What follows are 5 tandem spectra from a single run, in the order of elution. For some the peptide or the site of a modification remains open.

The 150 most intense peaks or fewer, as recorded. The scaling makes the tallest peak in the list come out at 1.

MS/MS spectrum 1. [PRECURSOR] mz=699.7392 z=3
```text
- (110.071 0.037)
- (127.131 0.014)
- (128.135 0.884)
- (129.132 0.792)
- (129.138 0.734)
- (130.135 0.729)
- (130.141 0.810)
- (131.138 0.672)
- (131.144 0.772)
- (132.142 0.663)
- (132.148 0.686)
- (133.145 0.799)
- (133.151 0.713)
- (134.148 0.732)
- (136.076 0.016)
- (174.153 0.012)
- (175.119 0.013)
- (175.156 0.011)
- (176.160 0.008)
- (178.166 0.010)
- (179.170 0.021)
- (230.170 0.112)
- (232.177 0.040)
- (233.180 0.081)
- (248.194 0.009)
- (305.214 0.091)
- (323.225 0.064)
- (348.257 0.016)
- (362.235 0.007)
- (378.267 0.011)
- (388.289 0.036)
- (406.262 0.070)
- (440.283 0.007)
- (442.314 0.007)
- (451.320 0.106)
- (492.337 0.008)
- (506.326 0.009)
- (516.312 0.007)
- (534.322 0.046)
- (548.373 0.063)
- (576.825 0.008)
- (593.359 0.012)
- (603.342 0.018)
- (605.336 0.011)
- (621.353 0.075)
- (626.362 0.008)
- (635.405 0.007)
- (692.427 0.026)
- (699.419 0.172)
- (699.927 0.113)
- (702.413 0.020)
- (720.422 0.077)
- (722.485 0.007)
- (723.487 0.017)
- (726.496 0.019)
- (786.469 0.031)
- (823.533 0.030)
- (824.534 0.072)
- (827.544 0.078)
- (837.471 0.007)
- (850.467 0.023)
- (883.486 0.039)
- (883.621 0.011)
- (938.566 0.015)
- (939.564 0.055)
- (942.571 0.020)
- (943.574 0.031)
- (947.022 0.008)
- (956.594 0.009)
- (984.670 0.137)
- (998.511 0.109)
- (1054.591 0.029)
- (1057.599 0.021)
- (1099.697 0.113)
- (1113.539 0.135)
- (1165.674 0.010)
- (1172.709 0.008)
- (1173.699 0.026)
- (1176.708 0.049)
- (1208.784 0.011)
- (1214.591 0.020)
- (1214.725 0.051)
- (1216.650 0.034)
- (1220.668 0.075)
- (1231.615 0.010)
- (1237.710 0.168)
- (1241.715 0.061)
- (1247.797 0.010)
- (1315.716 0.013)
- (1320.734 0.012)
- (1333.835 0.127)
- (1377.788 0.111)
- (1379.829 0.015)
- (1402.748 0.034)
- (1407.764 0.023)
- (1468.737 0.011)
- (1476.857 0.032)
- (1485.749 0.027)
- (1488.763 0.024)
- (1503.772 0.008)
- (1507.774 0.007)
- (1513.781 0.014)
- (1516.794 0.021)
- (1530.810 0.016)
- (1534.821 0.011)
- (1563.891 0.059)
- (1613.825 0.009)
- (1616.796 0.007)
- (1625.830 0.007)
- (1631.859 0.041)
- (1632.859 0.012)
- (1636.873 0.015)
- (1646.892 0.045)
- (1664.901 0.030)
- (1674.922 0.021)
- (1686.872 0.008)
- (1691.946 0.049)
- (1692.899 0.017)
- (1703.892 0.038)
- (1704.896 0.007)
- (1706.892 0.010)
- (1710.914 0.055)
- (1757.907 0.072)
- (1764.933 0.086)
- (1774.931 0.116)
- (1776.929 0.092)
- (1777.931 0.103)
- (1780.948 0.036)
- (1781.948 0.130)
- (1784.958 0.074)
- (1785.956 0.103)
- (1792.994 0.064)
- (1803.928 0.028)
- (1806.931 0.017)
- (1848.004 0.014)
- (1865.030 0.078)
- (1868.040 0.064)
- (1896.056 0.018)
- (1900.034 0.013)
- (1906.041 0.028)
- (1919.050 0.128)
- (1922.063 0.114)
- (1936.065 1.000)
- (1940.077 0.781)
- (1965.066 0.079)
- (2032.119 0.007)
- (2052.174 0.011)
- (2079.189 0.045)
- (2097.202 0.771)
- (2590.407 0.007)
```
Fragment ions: 451.32 is y(1) +K(tmtpro), 1377.79 is y(9), 1476.86 is y(10) +V, 1563.89 is y(11) +S, 1691.95 is y(12) +Q, 406.26 is b(1) +(tmtpro)-T, 534.32 is b(2) +Q, 621.35 is b(3) +S, 720.42 is b(4) +V, 1646.89 is b(12), 1674.92 is y(12)-NH3, 837.47 is y(12)-H2O++, 516.31 is b(2)-H2O, 603.34 is b(3)-H2O, 702.41 is b(4)-H2O, 1516.79 is b(11)-NH3, 378.27 is a(1), 506.33 is a(2), 593.36 is a(3), 692.43 is a(4), 2097.20 is precursor, 305.21 is cleaved tag, 127.13 is reporter, 128.14 is reporter, 129.13 is reporter, 129.14 is reporter, 130.14 is reporter, 130.14 is reporter, 131.14 is reporter, 131.14 is reporter, 132.14 is reporter, 132.15 is reporter, 133.15 is reporter, 133.15 is reporter, 134.15 is reporter
Possible sequences:
1) (tmtpro)-TQSVNIEQLTDLK(tmtpro) (prob. 30%)
2) another sequence or form (prob. 70%)

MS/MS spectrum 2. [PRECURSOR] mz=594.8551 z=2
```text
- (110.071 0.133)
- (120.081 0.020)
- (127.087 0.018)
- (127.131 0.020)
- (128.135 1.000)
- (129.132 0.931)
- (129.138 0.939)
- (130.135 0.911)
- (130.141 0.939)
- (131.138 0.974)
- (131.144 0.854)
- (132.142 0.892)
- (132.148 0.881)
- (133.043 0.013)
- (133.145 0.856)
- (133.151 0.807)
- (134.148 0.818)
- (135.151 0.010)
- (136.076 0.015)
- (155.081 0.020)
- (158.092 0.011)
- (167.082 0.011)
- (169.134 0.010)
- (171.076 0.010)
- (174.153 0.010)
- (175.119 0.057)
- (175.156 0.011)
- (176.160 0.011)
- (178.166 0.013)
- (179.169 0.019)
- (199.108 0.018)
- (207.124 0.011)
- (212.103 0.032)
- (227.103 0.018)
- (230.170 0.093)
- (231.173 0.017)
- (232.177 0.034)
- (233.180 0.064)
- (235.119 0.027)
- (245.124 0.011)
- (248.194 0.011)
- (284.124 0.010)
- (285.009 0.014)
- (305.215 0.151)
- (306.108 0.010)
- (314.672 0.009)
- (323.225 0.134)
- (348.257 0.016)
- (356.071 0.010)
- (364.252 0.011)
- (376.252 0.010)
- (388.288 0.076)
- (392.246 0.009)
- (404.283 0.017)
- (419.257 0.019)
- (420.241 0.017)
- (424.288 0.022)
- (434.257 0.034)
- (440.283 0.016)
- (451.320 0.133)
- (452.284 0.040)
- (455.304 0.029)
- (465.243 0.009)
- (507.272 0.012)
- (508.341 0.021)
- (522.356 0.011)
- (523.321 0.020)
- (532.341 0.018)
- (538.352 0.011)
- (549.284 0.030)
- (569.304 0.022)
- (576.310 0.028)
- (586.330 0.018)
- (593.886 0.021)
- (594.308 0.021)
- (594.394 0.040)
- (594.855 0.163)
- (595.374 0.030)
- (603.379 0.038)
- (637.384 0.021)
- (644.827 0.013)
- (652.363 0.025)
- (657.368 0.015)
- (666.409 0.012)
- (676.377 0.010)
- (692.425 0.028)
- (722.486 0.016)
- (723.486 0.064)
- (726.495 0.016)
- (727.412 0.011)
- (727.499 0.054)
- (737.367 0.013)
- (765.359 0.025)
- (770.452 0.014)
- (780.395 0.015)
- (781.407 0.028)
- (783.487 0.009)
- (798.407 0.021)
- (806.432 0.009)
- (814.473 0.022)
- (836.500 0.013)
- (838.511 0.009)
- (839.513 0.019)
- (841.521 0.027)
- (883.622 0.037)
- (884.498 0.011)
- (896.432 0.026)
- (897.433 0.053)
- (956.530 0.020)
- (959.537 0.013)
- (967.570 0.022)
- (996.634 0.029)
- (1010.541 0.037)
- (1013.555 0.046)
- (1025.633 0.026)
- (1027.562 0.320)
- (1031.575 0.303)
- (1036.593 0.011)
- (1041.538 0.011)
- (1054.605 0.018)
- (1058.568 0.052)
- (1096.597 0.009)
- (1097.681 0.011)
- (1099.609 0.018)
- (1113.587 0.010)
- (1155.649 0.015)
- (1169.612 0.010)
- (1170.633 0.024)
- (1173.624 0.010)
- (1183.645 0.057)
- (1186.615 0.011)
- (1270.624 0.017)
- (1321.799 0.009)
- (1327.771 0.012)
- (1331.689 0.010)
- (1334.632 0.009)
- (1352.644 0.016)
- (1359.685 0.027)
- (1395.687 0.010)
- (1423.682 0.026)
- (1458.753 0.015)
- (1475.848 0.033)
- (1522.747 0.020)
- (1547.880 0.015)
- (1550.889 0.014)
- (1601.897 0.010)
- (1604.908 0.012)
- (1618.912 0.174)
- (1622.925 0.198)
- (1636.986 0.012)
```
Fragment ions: 175.12 is y(1) +R, 586.33 is y(5), 657.37 is y(6) +A, 770.45 is y(7) +I, 419.26 is b(1) +(tmtpro)-N, 532.34 is b(2) +I, 603.38 is b(3) +A, 814.47 is b(5) +PN, 158.09 is y(1)-NH3, 245.12 is y(2)-NH3, 569.30 is y(5)-NH3, 594.86 is precursor++, 305.22 is cleaved tag, 127.13 is reporter, 128.14 is reporter, 129.13 is reporter, 129.14 is reporter, 130.14 is reporter, 130.14 is reporter, 131.14 is reporter, 131.14 is reporter, 132.14 is reporter, 132.15 is reporter, 133.15 is reporter, 133.15 is reporter, 134.15 is reporter, 135.15 is reporter
Possible sequences:
1) (tmtpro)-NIAPNISR (prob. 65%)
2) another sequence or form (prob. 35%)
Probable co-eluting peptide: (tmtpro)-FAEEDK(tmtpro)K(tmtpro) [z=3] - 451.32 is y(1), 523.32 is b(2), 652.36 is b(3), 781.41 is b(4), 883.62 is y(2), 896.43 is b(5), 1327.77 is y(6)

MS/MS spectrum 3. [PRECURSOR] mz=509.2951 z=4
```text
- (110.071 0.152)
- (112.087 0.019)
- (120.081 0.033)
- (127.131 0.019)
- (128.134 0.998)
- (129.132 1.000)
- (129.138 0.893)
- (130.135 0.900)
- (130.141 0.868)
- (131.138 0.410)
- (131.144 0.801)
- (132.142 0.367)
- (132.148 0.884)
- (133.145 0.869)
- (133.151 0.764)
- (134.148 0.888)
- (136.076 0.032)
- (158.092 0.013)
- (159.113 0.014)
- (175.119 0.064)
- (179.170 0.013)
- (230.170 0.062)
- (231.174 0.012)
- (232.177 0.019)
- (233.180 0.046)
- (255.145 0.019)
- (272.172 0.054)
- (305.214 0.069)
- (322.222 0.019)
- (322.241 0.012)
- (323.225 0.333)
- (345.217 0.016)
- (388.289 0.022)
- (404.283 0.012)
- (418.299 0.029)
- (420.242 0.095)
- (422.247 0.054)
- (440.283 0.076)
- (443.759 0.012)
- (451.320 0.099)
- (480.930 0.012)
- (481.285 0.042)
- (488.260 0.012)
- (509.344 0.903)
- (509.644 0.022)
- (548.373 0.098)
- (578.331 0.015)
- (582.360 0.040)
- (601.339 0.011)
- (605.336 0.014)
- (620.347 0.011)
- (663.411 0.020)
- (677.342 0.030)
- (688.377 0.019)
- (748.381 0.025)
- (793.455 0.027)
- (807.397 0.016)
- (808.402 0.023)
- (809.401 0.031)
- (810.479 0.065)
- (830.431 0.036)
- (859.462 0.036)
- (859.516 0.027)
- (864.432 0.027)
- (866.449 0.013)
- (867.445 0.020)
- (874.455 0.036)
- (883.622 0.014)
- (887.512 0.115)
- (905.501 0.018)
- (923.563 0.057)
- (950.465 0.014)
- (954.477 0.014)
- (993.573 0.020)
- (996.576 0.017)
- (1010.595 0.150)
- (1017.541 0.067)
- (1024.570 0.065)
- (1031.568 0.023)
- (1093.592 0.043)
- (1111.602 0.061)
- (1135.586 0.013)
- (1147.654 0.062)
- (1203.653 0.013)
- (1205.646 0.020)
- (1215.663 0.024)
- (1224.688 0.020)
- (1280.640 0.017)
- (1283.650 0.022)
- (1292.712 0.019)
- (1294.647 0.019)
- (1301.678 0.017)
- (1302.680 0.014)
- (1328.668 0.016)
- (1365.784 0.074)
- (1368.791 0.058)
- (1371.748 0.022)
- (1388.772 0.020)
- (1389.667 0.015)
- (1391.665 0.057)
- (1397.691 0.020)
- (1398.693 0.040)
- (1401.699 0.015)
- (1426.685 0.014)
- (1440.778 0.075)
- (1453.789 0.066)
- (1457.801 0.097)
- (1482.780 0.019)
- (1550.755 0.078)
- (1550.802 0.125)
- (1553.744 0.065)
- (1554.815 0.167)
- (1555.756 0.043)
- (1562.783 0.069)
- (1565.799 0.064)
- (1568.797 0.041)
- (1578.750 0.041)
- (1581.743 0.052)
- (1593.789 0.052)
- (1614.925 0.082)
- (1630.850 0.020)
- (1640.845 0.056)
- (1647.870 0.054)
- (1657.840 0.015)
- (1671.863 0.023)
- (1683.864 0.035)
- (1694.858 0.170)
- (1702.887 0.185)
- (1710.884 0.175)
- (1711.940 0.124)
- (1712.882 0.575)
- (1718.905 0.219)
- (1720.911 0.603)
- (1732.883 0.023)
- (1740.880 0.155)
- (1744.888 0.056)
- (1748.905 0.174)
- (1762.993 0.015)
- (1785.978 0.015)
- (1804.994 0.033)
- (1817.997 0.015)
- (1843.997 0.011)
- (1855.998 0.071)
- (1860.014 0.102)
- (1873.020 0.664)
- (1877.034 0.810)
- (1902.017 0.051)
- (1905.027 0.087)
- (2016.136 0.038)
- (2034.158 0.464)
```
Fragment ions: nothing assigned
Possible sequences: unidentified

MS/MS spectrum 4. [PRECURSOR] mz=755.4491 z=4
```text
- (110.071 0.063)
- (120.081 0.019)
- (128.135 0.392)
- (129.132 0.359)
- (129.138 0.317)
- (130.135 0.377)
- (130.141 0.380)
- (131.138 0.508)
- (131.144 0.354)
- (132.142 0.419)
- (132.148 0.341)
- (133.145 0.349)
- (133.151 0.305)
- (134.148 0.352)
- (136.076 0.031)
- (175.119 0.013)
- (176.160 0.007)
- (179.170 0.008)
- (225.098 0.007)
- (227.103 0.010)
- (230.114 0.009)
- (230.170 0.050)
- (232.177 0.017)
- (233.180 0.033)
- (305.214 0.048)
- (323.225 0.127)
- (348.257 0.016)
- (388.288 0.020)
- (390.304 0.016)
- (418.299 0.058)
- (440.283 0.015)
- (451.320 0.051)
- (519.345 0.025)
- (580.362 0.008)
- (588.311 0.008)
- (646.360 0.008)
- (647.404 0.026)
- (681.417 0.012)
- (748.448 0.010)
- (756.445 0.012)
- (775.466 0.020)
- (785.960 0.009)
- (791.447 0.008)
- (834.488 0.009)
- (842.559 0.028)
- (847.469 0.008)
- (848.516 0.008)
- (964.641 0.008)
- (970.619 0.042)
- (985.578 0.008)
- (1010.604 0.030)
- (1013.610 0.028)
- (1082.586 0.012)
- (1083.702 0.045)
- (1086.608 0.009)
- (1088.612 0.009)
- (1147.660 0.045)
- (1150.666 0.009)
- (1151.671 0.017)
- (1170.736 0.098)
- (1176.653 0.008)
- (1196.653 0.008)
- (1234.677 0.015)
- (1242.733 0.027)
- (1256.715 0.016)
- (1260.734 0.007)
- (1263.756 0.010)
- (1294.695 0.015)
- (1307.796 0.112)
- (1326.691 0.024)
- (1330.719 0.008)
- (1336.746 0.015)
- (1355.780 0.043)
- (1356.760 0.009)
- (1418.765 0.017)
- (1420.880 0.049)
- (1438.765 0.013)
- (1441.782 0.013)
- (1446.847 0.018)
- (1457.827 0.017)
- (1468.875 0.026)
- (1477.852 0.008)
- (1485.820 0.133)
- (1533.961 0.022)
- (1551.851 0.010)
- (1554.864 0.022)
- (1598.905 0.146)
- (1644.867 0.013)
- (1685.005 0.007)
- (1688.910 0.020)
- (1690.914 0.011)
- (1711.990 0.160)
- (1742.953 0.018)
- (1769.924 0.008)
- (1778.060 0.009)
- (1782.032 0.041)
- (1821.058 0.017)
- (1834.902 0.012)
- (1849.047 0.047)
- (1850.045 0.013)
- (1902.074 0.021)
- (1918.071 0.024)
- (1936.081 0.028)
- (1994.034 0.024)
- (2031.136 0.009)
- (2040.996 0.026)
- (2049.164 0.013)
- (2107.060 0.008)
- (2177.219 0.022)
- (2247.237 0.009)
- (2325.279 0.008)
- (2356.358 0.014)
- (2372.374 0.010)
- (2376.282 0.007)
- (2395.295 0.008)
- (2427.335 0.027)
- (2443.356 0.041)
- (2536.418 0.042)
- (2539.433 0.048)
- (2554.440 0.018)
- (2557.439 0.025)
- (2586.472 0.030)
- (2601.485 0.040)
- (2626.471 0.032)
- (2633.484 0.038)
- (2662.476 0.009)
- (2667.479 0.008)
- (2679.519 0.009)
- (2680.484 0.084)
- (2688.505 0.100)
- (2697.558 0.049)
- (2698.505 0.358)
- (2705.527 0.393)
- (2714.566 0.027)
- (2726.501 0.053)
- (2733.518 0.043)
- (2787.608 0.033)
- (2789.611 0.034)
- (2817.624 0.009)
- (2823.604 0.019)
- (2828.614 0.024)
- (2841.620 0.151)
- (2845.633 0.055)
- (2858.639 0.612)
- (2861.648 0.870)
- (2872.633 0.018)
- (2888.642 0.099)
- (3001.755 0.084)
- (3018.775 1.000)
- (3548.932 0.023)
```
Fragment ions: nothing assigned
Possible sequences: not identified

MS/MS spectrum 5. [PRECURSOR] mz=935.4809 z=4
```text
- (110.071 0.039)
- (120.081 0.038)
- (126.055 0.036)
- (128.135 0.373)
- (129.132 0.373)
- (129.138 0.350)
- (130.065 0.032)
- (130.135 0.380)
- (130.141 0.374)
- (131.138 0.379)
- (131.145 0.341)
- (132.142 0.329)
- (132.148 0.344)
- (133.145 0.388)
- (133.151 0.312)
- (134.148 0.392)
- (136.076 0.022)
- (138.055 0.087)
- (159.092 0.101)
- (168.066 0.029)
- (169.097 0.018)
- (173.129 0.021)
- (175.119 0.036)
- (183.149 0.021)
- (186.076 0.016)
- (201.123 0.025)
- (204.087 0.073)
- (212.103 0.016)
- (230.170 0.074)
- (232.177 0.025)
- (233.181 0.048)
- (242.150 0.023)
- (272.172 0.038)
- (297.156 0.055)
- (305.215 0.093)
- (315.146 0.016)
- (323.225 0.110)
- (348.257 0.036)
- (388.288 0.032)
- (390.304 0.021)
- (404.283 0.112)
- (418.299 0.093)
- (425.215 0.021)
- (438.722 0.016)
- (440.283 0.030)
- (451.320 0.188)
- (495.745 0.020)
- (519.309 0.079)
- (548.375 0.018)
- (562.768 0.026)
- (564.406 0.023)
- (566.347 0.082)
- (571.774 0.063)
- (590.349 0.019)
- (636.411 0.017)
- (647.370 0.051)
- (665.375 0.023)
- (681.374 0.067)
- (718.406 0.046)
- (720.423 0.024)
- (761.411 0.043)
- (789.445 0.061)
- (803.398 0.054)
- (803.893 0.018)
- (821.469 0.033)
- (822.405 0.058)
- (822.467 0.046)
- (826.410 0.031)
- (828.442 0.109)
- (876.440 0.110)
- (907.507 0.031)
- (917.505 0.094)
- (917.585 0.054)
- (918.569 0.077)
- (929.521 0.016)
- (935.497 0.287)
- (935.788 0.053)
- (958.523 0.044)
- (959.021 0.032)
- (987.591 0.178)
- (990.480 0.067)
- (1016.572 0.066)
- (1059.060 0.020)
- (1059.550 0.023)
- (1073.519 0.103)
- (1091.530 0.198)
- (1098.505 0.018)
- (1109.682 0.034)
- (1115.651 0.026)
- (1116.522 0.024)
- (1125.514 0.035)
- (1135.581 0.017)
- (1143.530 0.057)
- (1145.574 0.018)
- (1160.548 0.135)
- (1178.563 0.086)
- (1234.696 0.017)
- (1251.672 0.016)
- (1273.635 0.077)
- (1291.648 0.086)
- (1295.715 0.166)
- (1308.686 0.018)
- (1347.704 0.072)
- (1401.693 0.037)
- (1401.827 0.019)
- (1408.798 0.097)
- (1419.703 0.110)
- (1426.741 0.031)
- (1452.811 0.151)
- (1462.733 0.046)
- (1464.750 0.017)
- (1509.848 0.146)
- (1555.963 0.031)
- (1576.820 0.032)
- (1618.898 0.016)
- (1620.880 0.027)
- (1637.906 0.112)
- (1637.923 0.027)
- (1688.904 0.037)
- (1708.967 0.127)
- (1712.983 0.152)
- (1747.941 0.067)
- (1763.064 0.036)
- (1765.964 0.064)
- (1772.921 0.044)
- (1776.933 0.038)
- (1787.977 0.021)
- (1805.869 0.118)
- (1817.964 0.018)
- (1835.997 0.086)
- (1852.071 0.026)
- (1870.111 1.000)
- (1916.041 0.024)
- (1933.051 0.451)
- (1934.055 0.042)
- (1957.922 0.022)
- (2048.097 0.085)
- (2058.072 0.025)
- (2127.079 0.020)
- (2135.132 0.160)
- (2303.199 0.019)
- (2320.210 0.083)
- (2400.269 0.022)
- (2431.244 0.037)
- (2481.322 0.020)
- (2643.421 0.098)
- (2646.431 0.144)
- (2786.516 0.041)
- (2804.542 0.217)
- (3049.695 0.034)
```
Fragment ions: nothing assigned
Possible sequences: no reliable match

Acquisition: The sample was obtained from Rattus norvegicus. Sample conditions: material: hippocampus; time: aged (70 weeks old at start); tmt mix: ethanol gavage and water gavage rats; fraction: 4. Cleavage enzyme: trypsin. Mass spectrometer: Q Exactive HF.